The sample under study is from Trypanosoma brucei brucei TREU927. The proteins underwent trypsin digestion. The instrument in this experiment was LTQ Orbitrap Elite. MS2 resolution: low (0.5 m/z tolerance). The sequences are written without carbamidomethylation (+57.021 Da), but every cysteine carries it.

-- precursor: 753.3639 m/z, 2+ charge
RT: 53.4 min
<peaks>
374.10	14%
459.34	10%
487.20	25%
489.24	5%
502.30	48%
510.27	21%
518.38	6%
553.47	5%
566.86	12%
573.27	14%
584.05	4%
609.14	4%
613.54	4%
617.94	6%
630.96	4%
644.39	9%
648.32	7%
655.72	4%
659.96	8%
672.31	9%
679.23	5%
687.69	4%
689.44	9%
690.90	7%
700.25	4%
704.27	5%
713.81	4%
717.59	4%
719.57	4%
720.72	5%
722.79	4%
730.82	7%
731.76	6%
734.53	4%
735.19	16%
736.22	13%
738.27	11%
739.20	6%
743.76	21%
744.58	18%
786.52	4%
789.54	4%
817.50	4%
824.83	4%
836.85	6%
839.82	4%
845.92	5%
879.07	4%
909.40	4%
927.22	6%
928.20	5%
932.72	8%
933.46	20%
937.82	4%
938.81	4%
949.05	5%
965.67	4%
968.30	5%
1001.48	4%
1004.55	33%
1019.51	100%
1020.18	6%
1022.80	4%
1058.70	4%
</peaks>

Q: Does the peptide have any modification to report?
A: Modified: yes (cyclisation to pyroglutamate on the N-terminus).

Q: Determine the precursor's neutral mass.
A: 1504.713 Da = 2 × (m/z − 1.00728).

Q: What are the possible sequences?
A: [Gln->pyro-Glu]-QVYLPYDAAPTER (98%)

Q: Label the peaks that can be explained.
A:
ion	m/z
b3	374.10
a4	459.34
b4	487.20
y4	502.30
y9++	510.27
y10++	566.86
y5	573.27
y6	644.39
b8	933.46
y9-H2O	1001.48
b9	1004.55
y9	1019.51

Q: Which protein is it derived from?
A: Uncharacterized protein (Tb08.26N11.330, Q581Z4), residues 31 to 43.